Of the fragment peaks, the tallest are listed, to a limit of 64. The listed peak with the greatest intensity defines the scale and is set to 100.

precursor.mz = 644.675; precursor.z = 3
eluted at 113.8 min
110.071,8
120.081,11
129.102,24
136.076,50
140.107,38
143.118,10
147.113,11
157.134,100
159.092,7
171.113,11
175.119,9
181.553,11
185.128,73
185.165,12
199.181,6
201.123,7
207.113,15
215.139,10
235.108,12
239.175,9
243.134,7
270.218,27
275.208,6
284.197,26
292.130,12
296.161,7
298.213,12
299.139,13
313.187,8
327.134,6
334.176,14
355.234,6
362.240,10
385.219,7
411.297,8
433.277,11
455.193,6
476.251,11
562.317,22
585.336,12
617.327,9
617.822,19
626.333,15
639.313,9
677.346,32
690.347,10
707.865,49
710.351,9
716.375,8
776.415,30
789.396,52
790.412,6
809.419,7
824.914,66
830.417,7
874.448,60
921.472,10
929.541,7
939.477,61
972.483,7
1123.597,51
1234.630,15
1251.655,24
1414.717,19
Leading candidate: ALVAYYQK[Propionyl]YVDEASKK (90%)
Monoisotopic mass: 1931.0040 Da; Share of listed intensity explained: 79%; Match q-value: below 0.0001; Protein match: Small ribosomal subunit protein uS9 (RPS16, P62249); Species: Homo sapiens; Observed mass: 1931.003 Da; Order not fixed by the main ion series: A1-L2
Assigned peaks:
ion	m/z
y1-H2O	129.102
imm Y	136.076
internal-VA-CO	143.118
y1	147.113
a2	157.134
internal-VA	171.113
b2	185.128
internal-AY-CO	207.113
internal-AY	235.108
y2	275.208
b3	284.197
internal-YQ	292.130
internal-YY-CO	299.139
internal-QK[Propionyl]	313.187
internal-YY	327.134
internal-VAY	334.176
b4	355.234
y3	362.240
y4	433.277
internal-YYQ	455.193
internal-YQK[Propionyl]	476.251
y5	562.317
y10-H2O^2	617.327
y10-NH3^2	617.822
y10^2	626.333
internal-YYQK[Propionyl]	639.313
y6	677.346
y11^2	707.865
y7	776.415
y12^2	789.396
b7	809.419
y13^2	824.914
y14^2	874.448
y8-H2O	921.472
y8	939.477
y9	1123.597
y10-NH3	1234.630
y10	1251.655
y11	1414.717

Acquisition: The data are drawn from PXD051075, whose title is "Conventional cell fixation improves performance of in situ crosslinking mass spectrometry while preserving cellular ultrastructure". Species in the dataset: Escherichia coli and Homo sapiens. Sample conditions: strain: A549; material: cells; treatment: 4% formaldehyde fixation; dose: 1 mM labeling reagent; time: 30 min labeling; medium: Ham's F-12K with 10% FBS. Digestion enzyme: trypsin. Mass spectrometer Orbitrap Eclipse, fragmentation HCD.